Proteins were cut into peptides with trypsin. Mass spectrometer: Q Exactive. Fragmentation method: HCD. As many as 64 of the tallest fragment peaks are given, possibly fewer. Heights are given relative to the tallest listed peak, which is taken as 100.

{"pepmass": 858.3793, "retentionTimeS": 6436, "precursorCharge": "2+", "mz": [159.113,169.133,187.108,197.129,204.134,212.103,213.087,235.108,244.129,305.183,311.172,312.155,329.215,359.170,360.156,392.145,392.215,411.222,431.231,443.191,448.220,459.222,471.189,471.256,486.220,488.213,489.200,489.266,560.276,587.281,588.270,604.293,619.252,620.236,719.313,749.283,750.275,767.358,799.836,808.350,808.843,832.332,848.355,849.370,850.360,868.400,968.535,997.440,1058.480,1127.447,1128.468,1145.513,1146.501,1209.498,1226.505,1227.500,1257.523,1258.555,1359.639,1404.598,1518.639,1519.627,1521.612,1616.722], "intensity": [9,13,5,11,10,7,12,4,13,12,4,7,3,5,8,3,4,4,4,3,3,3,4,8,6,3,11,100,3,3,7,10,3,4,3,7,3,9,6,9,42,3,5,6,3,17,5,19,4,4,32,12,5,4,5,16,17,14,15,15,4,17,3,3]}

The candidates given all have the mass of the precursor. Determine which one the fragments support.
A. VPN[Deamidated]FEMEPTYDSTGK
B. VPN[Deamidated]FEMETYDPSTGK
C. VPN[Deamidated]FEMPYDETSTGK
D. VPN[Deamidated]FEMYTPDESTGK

The peptide is VPN[Deamidated]FEMETYDPSTGK (B). Count of matched b and y ions: 17 for A, 20 for B, 14 for C and 14 for D.

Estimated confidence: 0.99
Assigned peaks: y2 = 204.134, y3 = 305.183, y4 = 392.215, y5 = 489.266, y6 = 604.293, y7 = 767.358, y8 = 868.400, y9 = 997.440, y10 = 1128.468, y11 = 1257.523, y12 = 1404.598, y13 = 1519.627, y14²⁺ = 808.843, b2 = 197.129, b3 = 312.155, b4 = 459.222, b5 = 588.270, b6 = 719.313, b7 = 848.355, b10 = 1227.500, y2-NH3 = 187.108, y5-H2O = 471.256, y14-H2O²⁺ = 799.836, b10-H2O = 1209.498, a2 = 169.133, a4 = 431.231, parent-H2O²⁺ = 849.370, PN[Deamidated] internal = 213.087, PN[Deamidated]F internal = 360.156, N[Deamidated]FE internal = 392.145, PN[Deamidated]FE internal = 489.200, PN[Deamidated]FEM internal = 620.236, PN[Deamidated]FEME internal = 749.283